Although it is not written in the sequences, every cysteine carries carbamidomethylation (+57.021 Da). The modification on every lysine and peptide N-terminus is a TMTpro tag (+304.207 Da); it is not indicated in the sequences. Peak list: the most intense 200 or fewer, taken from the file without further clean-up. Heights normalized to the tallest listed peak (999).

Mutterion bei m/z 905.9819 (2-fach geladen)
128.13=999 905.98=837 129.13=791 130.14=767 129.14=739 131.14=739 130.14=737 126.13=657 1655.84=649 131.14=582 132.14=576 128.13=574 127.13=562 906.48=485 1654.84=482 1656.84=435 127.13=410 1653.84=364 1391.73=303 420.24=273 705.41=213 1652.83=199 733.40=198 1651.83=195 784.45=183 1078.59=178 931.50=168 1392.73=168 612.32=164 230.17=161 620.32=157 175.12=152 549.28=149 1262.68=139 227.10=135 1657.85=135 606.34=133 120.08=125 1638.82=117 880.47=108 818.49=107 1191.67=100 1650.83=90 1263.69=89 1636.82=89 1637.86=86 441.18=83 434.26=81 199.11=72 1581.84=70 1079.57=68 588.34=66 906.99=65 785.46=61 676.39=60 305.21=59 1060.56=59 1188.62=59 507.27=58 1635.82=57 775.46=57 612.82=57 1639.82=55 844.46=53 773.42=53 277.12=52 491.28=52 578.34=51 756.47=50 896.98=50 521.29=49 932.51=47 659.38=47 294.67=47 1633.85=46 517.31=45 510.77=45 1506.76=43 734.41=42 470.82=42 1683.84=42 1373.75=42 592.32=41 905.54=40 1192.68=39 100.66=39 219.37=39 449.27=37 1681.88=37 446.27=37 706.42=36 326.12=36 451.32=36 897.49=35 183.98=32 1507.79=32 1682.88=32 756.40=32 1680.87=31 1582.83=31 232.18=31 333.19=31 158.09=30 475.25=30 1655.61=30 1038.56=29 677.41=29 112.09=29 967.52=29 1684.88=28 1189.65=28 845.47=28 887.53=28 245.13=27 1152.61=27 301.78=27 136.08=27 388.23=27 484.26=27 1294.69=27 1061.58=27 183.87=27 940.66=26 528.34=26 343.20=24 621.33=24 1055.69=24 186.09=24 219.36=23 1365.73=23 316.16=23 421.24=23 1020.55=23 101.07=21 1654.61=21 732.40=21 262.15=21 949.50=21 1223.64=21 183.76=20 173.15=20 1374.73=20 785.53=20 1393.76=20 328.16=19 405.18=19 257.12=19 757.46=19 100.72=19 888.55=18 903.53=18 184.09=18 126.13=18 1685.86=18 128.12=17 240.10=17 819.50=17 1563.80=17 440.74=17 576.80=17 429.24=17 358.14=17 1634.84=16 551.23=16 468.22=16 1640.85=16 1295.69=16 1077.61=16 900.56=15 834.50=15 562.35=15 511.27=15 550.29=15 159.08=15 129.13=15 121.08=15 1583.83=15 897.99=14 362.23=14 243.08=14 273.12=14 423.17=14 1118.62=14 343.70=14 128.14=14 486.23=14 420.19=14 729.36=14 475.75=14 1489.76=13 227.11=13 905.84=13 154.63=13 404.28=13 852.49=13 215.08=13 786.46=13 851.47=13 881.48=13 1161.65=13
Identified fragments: 175.12 is y1, 262.15 is y2, 333.19 is y3, 446.27 is y4, 517.31 is y5, 588.34 is y6, 659.38 is y7, 773.42 is y8, 844.46 is y9, 931.50 is y10, 1262.68 is y13, 1391.73 is y14, 420.24 is b1, 549.28 is b2, 620.32 is b3, 733.40 is b4, 880.47 is b5, 158.09 is y1-NH3, 245.13 is y2-NH3, 316.16 is y3-NH3, 429.24 is y4-NH3, 756.40 is y8-NH3, 1060.56 is y11-H2O, 949.50 is b6-H2O, 521.29 is a2, 592.32 is a3, 705.41 is a4, 896.98 is parent-H2O++, 905.98 is parent++, 257.12 is internal-ANA, 273.12 is internal-SAN, 328.16 is internal-ANAA, 343.20 is internal-ALAS, 420.19 is internal-FSAN, 112.09 is immonium R-NH3, 120.08 is immonium F, 305.21 is intact tag, 126.13 is reporter ion, 126.13 is reporter ion, 127.13 is reporter ion, 127.13 is reporter ion, 128.12 is reporter ion, 128.13 is reporter ion, 128.13 is reporter ion, 128.14 is reporter ion, 129.13 is reporter ion, 129.13 is reporter ion, 129.14 is reporter ion, 130.14 is reporter ion, 130.14 is reporter ion, 131.14 is reporter ion, 131.14 is reporter ion, 132.14 is reporter ion, 121.08 is immonium F isotope, 421.24 is b1 isotope, 550.29 is b2 isotope, 621.33 is b3 isotope, 706.42 is a4 isotope, 734.41 is b4 isotope, 845.47 is y9 isotope, 881.48 is b5 isotope, 897.49 is parent-H2O++ isotope, 897.99 is parent-H2O++ 2nd isotope, 906.48 is parent++ isotope, 906.99 is parent++ 2nd isotope, 932.51 is y10 isotope, 1263.69 is y13 isotope, 1392.73 is y14 isotope
Top candidate: DEALFSANAAALASR
Chance of being right: 99%
Mods: only the fixed ones
Chemical formula: C72[13C]7H128N20[15N]2O26
Share of listed intensity explained: 64%
Order not shown by the fragments: none

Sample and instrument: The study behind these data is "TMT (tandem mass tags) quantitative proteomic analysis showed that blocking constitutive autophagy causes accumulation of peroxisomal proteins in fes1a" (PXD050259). Species of origin: Arabidopsis thaliana. The sample was digested using trypsin. Run on Q Exactive HF, fragmented with HCD.